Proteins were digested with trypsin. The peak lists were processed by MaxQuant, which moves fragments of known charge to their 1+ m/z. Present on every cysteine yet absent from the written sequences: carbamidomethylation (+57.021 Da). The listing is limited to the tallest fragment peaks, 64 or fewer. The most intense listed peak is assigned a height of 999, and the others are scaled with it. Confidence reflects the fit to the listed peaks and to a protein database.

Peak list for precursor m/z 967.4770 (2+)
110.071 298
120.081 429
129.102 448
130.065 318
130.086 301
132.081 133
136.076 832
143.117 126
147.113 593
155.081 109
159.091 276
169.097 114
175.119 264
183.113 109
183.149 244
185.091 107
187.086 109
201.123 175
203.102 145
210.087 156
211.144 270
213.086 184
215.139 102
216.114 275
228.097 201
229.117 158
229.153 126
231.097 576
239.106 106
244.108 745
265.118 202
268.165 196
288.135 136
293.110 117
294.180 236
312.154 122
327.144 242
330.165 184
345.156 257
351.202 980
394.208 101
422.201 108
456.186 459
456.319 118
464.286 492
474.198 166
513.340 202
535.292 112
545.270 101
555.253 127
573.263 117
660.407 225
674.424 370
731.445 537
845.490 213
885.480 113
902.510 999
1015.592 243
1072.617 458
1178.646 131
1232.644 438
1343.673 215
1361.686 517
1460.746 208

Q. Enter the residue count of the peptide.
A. It contains 18 residues.

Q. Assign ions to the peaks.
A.
120.08,F immonium
129.10,y1-18
130.09,y1-17
147.11,y1
155.08,int(GP)
159.09,W immonium
183.15,int(PL-28)
201.12,int(EV-28)
203.10,int(TE-28)
211.14,int(PL)
213.09,int(TE-18)
216.11,a2
229.12,int(EV)
231.10,int(TE)
244.11,b2
268.17,int(GPL)
288.14,int(WT)
294.18,y2
312.15,int(TEV-18)
327.14,b3-18
330.17,int(TEV)
345.16,b3
351.20,y3
456.19,b4-18
464.29,y4
474.20,b4
545.27,a5
555.25,b5-18
573.26,b5
674.42,y6
731.45,y7
845.49,y8
885.48,y9-17
902.51,y9
1015.59,y10
1072.62,y11
1232.64,y12
1343.67,y13-18
1361.69,y13
1460.75,y14

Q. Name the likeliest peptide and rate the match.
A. GWTEVECGIGNGPLLGFK
Probability correct: 99%

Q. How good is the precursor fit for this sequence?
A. Calculation gives m/z 967.4775, hence an error of -0.5 ppm.

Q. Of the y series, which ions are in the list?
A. y1, y2, y3, y4, y6, y7, y8, y9, y10, y11, y12, y13 and y14.

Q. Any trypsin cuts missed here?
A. Missed sites: 0.

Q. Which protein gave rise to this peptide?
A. DnaJ homolog subfamily C member 11 isoform X1 (LOC118262650, A0A9R0CV05, Spodoptera frugiperda), residues 208 to 225 (other genes whose proteins hold it: 1).